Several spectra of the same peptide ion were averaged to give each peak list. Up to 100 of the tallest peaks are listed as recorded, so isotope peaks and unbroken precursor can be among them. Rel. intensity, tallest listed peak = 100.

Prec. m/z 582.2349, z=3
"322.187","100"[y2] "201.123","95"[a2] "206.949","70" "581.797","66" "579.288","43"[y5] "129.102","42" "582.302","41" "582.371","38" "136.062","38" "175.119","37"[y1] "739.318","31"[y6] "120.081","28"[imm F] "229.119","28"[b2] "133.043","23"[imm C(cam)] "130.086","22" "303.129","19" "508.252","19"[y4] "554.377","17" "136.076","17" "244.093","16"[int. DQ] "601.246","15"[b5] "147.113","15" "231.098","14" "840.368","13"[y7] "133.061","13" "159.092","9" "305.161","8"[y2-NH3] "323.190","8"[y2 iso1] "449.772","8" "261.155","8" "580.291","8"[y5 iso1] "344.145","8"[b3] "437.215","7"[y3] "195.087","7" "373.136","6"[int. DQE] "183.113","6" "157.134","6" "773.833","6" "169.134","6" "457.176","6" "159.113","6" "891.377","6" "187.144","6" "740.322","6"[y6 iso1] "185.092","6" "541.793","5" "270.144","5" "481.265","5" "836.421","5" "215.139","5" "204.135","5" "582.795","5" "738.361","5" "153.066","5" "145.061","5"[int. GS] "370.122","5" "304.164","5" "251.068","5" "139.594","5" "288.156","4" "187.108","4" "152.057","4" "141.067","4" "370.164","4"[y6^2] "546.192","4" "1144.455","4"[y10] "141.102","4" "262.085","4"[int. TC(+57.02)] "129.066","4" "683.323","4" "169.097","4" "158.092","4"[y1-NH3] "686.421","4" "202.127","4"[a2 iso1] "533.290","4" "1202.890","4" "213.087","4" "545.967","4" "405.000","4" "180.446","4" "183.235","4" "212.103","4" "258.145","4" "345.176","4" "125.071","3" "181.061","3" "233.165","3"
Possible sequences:
1. DLDQEC(+57.02)GSTC(+57.02)AADFR: confident, 99%
Chemical formula: C68H105N21O29S2
Calculated monoisotopic mass: 1743.6828 Da
Intensity explained: 45%
From protein: Selenocysteine-specific elongation factor (selB, P14081)
Residues: 559-573
Protein's organism: Escherichia coli
Order not fixed by the main ion series: D1-L2, Q4-E5, C6-S8

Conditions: Organism: Escherichia coli. The data were collected using HCD fragmentation.